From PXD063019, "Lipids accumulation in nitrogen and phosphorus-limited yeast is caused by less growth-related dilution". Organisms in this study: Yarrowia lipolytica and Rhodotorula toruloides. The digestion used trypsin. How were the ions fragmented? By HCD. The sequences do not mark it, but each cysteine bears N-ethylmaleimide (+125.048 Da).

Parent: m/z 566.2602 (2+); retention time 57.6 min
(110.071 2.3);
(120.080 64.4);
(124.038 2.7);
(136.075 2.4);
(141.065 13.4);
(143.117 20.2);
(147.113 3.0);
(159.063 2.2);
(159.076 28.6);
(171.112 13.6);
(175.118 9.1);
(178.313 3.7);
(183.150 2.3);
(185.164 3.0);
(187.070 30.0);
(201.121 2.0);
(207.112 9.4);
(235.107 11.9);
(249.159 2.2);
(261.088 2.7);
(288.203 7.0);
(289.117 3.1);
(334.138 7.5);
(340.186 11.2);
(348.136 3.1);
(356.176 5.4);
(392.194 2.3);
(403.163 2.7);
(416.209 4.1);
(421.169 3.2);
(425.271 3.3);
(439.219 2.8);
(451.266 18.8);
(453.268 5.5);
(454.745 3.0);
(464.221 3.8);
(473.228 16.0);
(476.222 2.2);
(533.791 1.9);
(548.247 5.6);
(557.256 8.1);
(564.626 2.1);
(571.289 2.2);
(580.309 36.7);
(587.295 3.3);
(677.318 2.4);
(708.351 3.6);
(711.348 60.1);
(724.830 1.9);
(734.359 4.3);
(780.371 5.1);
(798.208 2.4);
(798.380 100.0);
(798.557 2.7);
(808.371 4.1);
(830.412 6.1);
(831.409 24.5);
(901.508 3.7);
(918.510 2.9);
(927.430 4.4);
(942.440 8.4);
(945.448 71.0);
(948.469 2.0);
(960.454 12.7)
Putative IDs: {"GEFSMEYLR": "99%"}
Modifications: none | Elemental formula: C50H74N12O16S | Cleavages seen: 7 of 8 | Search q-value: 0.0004 | Measured neutral mass: 1130.506 Da
Matched peaks:
(110.071 2.3) [?];
(120.080 64.4) [immonium F];
(124.038 2.7) [?];
(136.075 2.4) [immonium Y];
(141.065 13.4) [?];
(143.117 20.2) [?];
(147.113 3.0) [?];
(159.063 2.2) [?];
(159.076 28.6) [a2];
(171.112 13.6) [?];
(175.118 9.1) [y1];
(178.313 3.7) [?];
(183.150 2.3) [?];
(185.164 3.0) [?];
(187.070 30.0) [b2];
(201.121 2.0) [?];
(207.112 9.4) [int(FS-CO)];
(235.107 11.9) [int(FS)];
(249.159 2.2) [?];
(261.088 2.7) [int(ME)];
(288.203 7.0) [y2];
(289.117 3.1) [?];
(334.138 7.5) [b3];
(340.186 11.2) [?];
(348.136 3.1) [?];
(356.176 5.4) [y5²⁺];
(392.194 2.3) [?];
(403.163 2.7) [b4-H2O];
(416.209 4.1) [?];
(421.169 3.2) [b4];
(425.271 3.3) [?];
(439.219 2.8) [?];
(451.266 18.8) [y3];
(453.268 5.5) [?];
(454.745 3.0) [?];
(464.221 3.8) [y7-H2O²⁺];
(473.228 16.0) [y7²⁺];
(476.222 2.2) [?];
(533.791 1.9) [?];
(548.247 5.6) [?];
(557.256 8.1) [precursor-H2O²⁺];
(564.626 2.1) [?];
(571.289 2.2) [?];
(580.309 36.7) [y4];
(587.295 3.3) [?];
(677.318 2.4) [?];
(708.351 3.6) [?];
(711.348 60.1) [y5];
(724.830 1.9) [?];
(734.359 4.3) [?];
(780.371 5.1) [y6-H2O];
(798.208 2.4) [?];
(798.380 100.0) [y6];
(798.557 2.7) [?];
(808.371 4.1) [?];
(830.412 6.1) [?];
(831.409 24.5) [?];
(901.508 3.7) [?];
(918.510 2.9) [?];
(927.430 4.4) [y7-H2O];
(942.440 8.4) [?];
(945.448 71.0) [y7];
(948.469 2.0) [?];
(960.454 12.7) [?]